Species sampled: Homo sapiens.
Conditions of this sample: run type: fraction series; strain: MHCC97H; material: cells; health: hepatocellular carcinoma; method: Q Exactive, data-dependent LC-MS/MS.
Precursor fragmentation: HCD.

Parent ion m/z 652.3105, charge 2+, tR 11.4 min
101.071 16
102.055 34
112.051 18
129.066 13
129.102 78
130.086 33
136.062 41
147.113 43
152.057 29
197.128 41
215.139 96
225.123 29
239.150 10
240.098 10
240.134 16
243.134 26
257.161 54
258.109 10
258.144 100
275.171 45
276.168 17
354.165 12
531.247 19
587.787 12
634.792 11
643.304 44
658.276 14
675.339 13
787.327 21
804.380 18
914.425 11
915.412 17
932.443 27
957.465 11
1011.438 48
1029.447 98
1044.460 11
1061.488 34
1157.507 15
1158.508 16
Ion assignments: imm Q = 101.071 | a1+ = 102.055 | y1-H2O+ = 129.102 | y1-NH3+ = 130.086 | y1+ = 147.113 | a2+ = 215.139 | b2-H2O+ = 225.123 | int. EQ-H2O = 240.098 | b2+ = 243.134 | y2-H2O+ = 257.161 | int. EQ = 258.109 | y2-NH3+ = 258.144 | y2+ = 275.171 | b3-H2O+ = 354.165 | y8++ = 531.247 | y9++ = 587.787 | precursor-H2O++ = 643.304 | y5+ = 675.339 | y6+ = 804.380 | b7+ = 914.425 | y7-NH3+ = 915.412 | y7+ = 932.443 | b8-H2O+ = 1011.438 | b8+ = 1029.447 | y8-NH3+ = 1044.460 | y8+ = 1061.488 | b9+ = 1157.507 | b9+ 13C = 1158.508
Best candidate: ELEQEREDQK - 0.99
Calculated mass: 1302.6052 Da
Precursor mass error: +1.0 ppm
Intensity explained: 80%
Organism: Homo sapiens